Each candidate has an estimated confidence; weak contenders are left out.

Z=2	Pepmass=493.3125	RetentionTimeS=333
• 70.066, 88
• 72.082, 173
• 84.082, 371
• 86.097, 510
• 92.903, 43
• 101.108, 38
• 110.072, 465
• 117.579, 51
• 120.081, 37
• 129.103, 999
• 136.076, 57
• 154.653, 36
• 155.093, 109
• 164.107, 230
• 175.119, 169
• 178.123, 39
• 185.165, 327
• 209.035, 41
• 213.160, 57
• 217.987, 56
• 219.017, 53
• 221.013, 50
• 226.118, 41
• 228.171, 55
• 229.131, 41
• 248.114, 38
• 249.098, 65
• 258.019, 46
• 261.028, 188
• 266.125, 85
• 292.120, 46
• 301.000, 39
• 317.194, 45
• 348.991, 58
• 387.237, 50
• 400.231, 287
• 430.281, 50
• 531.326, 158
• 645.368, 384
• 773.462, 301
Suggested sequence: IVKNTLAAR
ID confidence: 0.99
Formula: C43H80N14O12 | Precursor error: +2.5 ppm | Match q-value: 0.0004 | Taxon: Nitrospira moscoviensis | Precursor neutral mass: 984.610 Da | Residues whose order the peaks leave open: I1-V2
Peak annotations: 175.119 (y1), 317.194 (y3), 430.281 (y4), 531.326 (y5), 645.368 (y6), 773.462 (y7), 387.237 (y7++), 213.160 (b2), 229.131 (y2-NH3), 185.165 (a2), 72.082 (Imm-V), 84.082 (Imm-K-NH3), 86.097 (Imm-L/I), 101.108 (Imm-K)

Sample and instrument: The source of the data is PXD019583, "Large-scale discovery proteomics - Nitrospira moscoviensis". Origin (species): Nitrospira moscoviensis. Recorded for this sample: strain: M-1; genome: NZ_CP011801.1; material: cells; medium: NOB mineral salts medium with nitrite; setting: membrane bioreactor, steady state; extract: membrane protein fraction (DDM solubilised). Digest: trypsin. Recorded on Q Exactive.